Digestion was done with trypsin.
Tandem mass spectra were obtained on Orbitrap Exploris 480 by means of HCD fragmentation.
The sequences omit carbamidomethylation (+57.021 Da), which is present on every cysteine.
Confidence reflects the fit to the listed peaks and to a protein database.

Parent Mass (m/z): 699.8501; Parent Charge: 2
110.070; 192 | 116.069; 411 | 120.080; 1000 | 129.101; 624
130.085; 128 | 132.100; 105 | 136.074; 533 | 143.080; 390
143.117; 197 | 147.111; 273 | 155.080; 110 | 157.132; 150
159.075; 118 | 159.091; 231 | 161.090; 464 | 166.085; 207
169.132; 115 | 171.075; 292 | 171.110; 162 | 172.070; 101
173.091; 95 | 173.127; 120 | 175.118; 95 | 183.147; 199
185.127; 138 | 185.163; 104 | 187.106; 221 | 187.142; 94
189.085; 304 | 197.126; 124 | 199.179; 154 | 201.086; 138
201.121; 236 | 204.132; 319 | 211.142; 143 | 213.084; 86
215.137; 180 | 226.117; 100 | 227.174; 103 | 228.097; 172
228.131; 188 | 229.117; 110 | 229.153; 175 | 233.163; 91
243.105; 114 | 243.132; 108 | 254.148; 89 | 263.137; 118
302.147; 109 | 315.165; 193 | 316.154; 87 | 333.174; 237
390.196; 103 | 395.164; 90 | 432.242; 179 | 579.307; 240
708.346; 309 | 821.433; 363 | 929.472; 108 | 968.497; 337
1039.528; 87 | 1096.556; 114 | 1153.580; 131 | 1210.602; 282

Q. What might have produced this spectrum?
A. STGGGAFLEFVEGK (prob. 0.99)

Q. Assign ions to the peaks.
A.
- F immonium, 120.08
- y1-H2O, 129.10
- y1-NH3, 130.09
- y1, 147.11
- int(TG), 159.08
- a2, 161.09
- b2-H2O, 171.08
- int(GGG), 172.07
- y2-NH3, 187.11
- b2, 189.09
- int(VE-CO), 201.12
- y2, 204.13
- int(LE-CO), 215.14
- b3-H2O, 228.10
- int(VE), 229.12
- int(GGGA), 243.11
- int(LE), 243.13
- y3-H2O, 315.17
- y3, 333.17
- int(FLE), 390.20
- y4, 432.24
- y5, 579.31
- y6, 708.35
- y7, 821.43
- y8, 968.50
- y9, 1039.53
- y10, 1096.56
- y11, 1153.58
- y12, 1210.60